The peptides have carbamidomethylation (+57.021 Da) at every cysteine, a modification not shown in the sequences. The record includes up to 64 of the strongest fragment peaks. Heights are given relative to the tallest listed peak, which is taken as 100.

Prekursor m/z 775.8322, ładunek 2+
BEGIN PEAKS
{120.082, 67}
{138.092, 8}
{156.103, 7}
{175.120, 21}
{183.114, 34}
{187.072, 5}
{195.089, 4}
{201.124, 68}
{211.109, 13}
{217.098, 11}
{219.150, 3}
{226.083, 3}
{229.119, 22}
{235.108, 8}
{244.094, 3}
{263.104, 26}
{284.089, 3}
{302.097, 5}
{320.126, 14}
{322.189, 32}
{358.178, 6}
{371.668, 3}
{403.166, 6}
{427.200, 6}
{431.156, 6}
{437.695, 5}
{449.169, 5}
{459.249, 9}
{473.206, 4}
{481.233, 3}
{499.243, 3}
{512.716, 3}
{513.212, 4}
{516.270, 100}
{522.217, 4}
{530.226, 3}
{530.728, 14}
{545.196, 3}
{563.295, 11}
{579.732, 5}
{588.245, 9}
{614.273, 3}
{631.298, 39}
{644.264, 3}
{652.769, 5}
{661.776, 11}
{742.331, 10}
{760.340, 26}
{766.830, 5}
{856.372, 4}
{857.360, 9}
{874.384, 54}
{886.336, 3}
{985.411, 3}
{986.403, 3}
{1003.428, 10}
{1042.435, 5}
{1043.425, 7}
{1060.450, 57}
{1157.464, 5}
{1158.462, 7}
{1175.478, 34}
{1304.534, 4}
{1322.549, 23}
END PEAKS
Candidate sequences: {"EVFDGENEN[Deamidated]GHFR": "confident, 99%"}
Modified residues: deamidation on N9 | Molecular formula: C66H91N19O25 | Error: +4.2 ppm | Share of listed intensity explained: 87% | Cleavages seen: 11 of 12 | Source protein: Neuropilin-1 (NRP1, O14786) | Position in protein: 88-100 | Organism: Homo sapiens | Order taken from the database: E1-V2
Marked peaks: 120.082 F immonium, 175.120 y1, 187.072 internal GE, 195.089 internal GH, 201.124 a2, 211.109 b2-H2O, 226.083 internal EN-H2O, 229.119 b2, 235.108 internal FD-CO, 244.094 internal EN, 263.104 internal FD, 320.126 internal FDG, 322.189 y2, 358.178 b3-H2O, 371.668 y6-H2O(2+), 437.695 y7(2+), 449.169 internal FDGE, 459.249 y3, 473.206 b4-H2O, 499.243 y4-NH3, 516.270 y4, 522.217 y9-NH3(2+), 530.226 b5-H2O, 530.728 y9(2+), 579.732 y10-NH3(2+), 588.245 y10(2+), 614.273 y5-NH3, 631.298 y5, 652.769 y11-H2O(2+), 661.776 y11(2+), 742.331 y6-H2O, 760.340 y6, 766.830 precursor-H2O(2+), 856.372 y7-H2O, 857.360 y7-NH3, 874.384 y7, 985.411 y8-H2O, 986.403 y8-NH3, 1003.428 y8, 1042.435 y9-H2O, 1043.425 y9-NH3, 1060.450 y9, 1157.464 y10-H2O, 1158.462 y10-H2O 13C, 1175.478 y10, 1304.534 y11-H2O, 1322.549 y11

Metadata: Sample species: Homo sapiens. Frag. method: HCD.